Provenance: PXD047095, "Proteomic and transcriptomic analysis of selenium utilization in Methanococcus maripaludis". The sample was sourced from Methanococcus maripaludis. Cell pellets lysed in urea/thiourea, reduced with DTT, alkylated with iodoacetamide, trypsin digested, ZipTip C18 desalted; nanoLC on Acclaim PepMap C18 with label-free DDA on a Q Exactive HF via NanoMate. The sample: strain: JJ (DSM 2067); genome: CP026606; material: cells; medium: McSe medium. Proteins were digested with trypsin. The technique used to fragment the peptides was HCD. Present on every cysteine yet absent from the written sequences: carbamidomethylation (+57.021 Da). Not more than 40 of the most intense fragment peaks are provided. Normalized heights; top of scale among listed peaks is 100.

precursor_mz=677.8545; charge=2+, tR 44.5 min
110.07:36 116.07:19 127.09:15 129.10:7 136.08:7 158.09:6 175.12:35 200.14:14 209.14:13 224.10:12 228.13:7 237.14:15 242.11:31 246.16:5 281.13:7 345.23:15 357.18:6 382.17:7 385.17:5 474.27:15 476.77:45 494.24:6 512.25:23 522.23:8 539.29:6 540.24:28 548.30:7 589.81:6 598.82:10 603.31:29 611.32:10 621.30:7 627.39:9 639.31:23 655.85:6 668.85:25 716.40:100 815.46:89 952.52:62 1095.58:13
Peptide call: GTTE[Methyl]HVIEEVAR (90%)
Formula: C57H95N17O21
Theoretical neutral mass: 1353.6888 Da
Error: +4.1 ppm
Backbone bonds with an ion: 10 of 11
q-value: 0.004
Measured neutral mass: 1353.694 Da
Assigned peaks:
175.12	y1 +R
246.16	y2 +A
345.23	y3 +V
474.27	y4 +E
603.31	y5 +E
716.40	y6 +I
815.46	y7 +V
952.52	y8 +H
476.77	y8²⁺
1095.58	y9 +E[Methyl]
548.30	y9²⁺
598.82	y10²⁺ +T
540.24	b5
639.31	b6 +V
158.09	y1-NH3
539.29	y9-H2O²⁺
589.81	y10-H2O²⁺
242.11	b3-H2O
385.17	b4-H2O
522.23	b5-H2O
621.30	b6-H2O
512.25	a5
611.32	a6
668.85	parent-H2O²⁺
209.14	int. HV-CO
237.14	int. HV
281.13	int. E[Methyl]H
382.17	int. TE[Methyl]H
110.07	imm. H